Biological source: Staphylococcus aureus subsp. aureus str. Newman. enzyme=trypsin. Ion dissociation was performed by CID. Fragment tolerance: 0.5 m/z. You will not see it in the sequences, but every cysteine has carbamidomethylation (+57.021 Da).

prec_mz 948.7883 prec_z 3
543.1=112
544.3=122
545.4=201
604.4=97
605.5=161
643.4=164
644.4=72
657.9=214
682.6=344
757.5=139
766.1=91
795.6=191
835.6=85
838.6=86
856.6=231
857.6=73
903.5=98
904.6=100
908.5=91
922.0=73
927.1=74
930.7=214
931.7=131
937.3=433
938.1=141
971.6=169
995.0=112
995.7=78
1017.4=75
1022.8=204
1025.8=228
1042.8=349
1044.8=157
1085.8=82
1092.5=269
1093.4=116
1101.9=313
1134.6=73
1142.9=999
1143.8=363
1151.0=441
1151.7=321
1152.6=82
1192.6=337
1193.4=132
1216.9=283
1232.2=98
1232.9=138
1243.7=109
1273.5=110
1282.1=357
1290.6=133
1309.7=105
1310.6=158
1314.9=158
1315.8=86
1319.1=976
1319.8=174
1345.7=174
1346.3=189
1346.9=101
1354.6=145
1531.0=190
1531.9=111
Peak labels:
y4: 545.4
y5: 682.6
y6: 795.6
y8: 1022.8
y10: 1314.9
y12: 1531.0
y16^2: 937.3
y17^2: 995.0
y18^2: 1044.8
y19^2: 1101.9
y21^2: 1216.9
y22^2: 1290.6
y23^2: 1319.1
y24^2: 1354.6
b5: 544.3
b6: 643.4
b7: 757.5
b8: 856.6
b9: 971.6
b12: 1243.7
b19^2: 1025.8
b21^2: 1151.0
b22^2: 1232.2
y9-17: 1134.6
b13^2 or y10^2: 657.9
b15^2 or y12^2: 766.1
b8-18 or b16-18^2: 838.6
b6+i: 644.4
b8+i: 857.6
y10+i: 1315.8
y12+i: 1531.9
Call: HAGFMVNVDNGTATDYENLIHYVQK[+8.0142] 99%
Modified residues: a heavy SILAC label on K25; Intensity explained: 51%; Bond coverage: 17 of 24; From protein: UDP-N-acetylenolpyruvoylglucosamine reductase (murB, A6QF47); Residues: 259-283; Species: Staphylococcus aureus; Measured neutral mass: 2843.343 Da; Stretches of unproven order: N10-T12, T14-D15, Y16-E17, N18-L19, V23-K25